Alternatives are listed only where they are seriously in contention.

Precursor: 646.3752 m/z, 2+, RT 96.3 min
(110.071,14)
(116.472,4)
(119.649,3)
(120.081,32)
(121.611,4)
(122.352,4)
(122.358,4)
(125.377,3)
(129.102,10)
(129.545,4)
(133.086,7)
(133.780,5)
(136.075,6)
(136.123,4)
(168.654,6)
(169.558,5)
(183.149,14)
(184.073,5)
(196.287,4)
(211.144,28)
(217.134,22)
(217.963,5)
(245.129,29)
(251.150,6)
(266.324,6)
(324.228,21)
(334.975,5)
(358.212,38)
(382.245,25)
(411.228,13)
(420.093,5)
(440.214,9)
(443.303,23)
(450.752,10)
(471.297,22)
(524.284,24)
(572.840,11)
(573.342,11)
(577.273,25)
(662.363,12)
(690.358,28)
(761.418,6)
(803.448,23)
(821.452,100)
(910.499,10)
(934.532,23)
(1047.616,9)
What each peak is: 382.245: y3 +HLL; 821.452: y7; 411.228: y7^2+; 934.532: y8 +L; 1047.616: y9 +L; 572.840: y10^2+ +P; 245.129: b2 +FP; 358.212: b3 +L; 471.297: b4 +L; 910.499: b8; 524.284: b9^2+ +H; 803.448: y7-H2O; 217.134: a2; 443.303: a4; 183.149: int. PL-CO; 211.144: int. PL; 251.150: int. HL; 324.228: int. PLL; 440.214: int. PQDV; 577.273: int. PQDVH; 690.358: int. PQDVHL; 110.071: imm H; 120.081: imm F; 573.342: y10^2+ 13C
Assignment: FPLLPQDVHLL
Confidence: very strong
Monoisotopic mass: 1290.7336 Da; Precursor mass error: +1.7 ppm; Matched intensity: 82%; Bonds covered: 6 of 10; Residues the ladder does not order: P5-V8

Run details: The sample analysed here came from Homo sapiens. Sample details: extract: HLA-I bound peptides (immunoprecipitation). Undigested sample; no protease applied. MS instrument: Orbitrap Fusion Lumos | fragmentation: HCD.